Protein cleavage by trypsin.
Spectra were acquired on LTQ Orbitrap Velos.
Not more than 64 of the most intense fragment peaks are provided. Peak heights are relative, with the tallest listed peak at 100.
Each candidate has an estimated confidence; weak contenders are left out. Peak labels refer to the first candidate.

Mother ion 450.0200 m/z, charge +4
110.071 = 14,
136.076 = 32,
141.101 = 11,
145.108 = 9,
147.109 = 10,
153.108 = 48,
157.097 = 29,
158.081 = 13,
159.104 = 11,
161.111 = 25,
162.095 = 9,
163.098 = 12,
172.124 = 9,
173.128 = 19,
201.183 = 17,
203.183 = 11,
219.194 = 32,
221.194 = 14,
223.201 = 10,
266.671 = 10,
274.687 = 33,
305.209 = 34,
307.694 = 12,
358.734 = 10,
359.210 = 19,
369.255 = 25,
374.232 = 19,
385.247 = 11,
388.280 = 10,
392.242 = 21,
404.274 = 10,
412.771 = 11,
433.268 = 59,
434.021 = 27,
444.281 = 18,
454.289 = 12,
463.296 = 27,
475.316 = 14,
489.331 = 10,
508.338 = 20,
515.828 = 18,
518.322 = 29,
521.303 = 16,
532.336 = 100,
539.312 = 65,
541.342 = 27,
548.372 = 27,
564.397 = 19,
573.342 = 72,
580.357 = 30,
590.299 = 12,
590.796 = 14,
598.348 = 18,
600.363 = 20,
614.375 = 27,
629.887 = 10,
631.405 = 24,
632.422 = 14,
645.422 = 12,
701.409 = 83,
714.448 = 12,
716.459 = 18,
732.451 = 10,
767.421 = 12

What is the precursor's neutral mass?
1796.051 Da. Working: subtract the proton mass 1.00728 from the m/z, then multiply by 4.

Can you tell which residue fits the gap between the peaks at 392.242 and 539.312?
The difference is 147.070, which corresponds to phenylalanine (F), residue mass 147.068.

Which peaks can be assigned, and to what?
598.348 = y2, 515.828 = y3++, 573.342 = y4++, 629.887 = y5++, 392.242 = b1, 539.312 = b2, 767.421 = b4, 600.363 = b5++, 541.342 = y4-CH4SO++, 521.303 = b2-H2O, 434.021 = p-CH4SO++++, 305.209 = tag ion

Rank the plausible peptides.
[iTRAQ8plex]-SFIDK[iTRAQ8plex]M[Oxidation]K[iTRAQ8plex]
Estimated probability: 99%

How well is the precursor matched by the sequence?
We calculate m/z 450.0231, so the error is -7.0 ppm.